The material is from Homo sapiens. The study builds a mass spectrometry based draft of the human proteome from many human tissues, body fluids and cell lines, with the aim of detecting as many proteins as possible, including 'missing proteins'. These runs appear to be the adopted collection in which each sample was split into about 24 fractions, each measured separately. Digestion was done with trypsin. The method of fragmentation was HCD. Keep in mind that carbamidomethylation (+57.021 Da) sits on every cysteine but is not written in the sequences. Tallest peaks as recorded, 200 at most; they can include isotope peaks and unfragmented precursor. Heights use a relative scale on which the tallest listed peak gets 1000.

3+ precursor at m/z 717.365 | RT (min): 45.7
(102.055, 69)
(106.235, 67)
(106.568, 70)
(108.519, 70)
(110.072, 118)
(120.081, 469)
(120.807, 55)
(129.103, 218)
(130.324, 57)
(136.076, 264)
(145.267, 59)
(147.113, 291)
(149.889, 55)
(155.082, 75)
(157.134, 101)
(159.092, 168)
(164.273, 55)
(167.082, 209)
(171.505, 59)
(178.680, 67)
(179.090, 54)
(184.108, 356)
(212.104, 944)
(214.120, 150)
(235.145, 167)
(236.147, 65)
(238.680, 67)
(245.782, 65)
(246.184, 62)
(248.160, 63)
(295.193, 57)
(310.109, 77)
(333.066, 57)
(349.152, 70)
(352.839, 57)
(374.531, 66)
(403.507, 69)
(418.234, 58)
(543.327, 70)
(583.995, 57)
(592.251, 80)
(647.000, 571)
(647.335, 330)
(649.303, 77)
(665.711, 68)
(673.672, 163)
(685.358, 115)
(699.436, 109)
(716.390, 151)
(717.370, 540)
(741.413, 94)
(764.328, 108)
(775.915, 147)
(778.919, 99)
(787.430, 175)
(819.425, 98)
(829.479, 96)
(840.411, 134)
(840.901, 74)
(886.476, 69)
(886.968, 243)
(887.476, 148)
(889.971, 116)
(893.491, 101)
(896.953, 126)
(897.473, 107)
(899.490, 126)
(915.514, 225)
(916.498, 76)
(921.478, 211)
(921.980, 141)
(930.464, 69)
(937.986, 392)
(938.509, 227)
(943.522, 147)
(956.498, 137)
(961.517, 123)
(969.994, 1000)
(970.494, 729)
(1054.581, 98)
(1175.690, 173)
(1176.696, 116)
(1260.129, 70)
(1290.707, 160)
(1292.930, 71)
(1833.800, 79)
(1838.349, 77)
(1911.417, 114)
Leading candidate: PNPGFSM(ox)LDFLSERPWIK, almost certain, 99%
Elemental formula: C100H148N24O27S; Calculated monoisotopic mass: 2149.0666 Da; Intensity explained: 51%; From protein: Adipocyte plasma membrane-associated protein (APMAP, Q9HDC9); Position in protein: 325-342; Precursor neutral mass: 2149.073 Da
Peak annotations: y16++ at 969.994, b2 at 212.104, y16++ isotope at 970.494, y16+++ at 647.000, precursor+++ at 717.370, F immonium at 120.081, a2 at 184.108, y16+++ isotope at 647.335, y1 at 147.113, y7 at 915.514, y1-H2O at 129.103, y15++ at 921.478, y13-CH4SO++ at 787.430, W immonium at 159.092, y10 at 1290.707, y12++ at 775.915, y15++ isotope at 921.980, y5 at 699.436, y13++ at 819.425, internal PGFSM(ox)L at 649.303, y4 at 543.327, b4-NH3 at 349.152, E immonium at 102.055